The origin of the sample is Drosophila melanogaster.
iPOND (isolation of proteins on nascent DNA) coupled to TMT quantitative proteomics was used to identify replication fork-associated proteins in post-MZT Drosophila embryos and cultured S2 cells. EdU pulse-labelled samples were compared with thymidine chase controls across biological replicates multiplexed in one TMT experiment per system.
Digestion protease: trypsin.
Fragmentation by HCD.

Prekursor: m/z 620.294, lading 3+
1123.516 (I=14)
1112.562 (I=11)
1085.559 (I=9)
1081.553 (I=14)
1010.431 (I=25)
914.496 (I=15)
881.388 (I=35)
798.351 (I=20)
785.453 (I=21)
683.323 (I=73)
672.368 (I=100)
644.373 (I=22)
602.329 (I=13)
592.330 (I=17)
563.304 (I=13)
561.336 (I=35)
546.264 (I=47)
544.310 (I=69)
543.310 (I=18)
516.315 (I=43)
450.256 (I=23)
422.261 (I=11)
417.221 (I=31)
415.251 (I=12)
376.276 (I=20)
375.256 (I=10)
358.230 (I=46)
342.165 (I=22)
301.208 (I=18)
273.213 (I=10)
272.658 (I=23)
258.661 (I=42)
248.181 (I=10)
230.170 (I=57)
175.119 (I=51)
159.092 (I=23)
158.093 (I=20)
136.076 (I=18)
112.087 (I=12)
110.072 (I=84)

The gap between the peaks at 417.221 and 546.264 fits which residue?
Observed 129.043, residue mass 129.043, matched to glutamate (E).

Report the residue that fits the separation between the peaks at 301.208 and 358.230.
Gap 57.022: glycine (G), residue mass 57.021.

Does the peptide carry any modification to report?
Yes, specifically a TMT 6/10/11-plex tag on the N-terminus and oxidation on M7.

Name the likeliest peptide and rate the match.
(+229.16)-AGWQLEM(+15.99)DHENQR
Assignment confidence: firm

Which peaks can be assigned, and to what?
110.07 is H immonium | 112.09 is R-NH3 immonium | 158.09 is y1-NH3 | 159.09 is W immonium | 175.12 is y1 | 230.17 is tag ion | 273.21 is a1 | 301.21 is b1 | 342.17 is y5++ | 358.23 is b2 | 417.22 is y3 | 516.32 is a3 | 544.31 is b3 | 546.26 is y4 | 644.37 is a4 | 672.37 is b4 | 683.32 is y5 | 785.45 is b5 | 798.35 is y6 | 881.39 is y7-CH4SO | 914.50 is b6 | 1010.43 is y8-CH4SO | 1112.56 is b8-CH4SO | 1123.52 is y9-CH4SO